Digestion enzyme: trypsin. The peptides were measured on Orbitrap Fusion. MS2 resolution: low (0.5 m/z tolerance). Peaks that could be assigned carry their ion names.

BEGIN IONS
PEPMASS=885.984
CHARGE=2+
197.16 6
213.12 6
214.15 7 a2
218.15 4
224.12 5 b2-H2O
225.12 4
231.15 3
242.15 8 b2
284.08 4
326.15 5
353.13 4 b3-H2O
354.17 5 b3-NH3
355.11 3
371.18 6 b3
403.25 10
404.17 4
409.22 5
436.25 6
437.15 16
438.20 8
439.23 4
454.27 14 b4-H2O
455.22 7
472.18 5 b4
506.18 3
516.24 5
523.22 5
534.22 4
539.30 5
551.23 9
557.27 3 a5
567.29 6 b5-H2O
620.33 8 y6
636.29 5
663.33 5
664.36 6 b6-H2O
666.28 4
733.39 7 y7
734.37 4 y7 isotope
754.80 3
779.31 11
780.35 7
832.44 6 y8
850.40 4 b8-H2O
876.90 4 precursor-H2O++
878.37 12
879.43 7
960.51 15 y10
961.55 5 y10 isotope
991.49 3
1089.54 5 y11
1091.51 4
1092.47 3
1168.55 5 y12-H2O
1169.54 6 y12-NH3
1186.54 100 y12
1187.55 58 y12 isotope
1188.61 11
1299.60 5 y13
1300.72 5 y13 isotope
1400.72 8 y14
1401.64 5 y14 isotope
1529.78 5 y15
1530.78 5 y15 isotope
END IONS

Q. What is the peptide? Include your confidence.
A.
- QLETLPEGAVIGTSSLR, 99%

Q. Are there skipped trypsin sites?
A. Missed sites: 0.

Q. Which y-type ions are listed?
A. y6, y7, y8, y10, y11, y12, y13, y14 and y15.

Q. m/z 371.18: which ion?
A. What appears at m/z 371.18 is b3, namely the first 3 residues (QLE), charge 1+.

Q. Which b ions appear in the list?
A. b2, b3 and b4.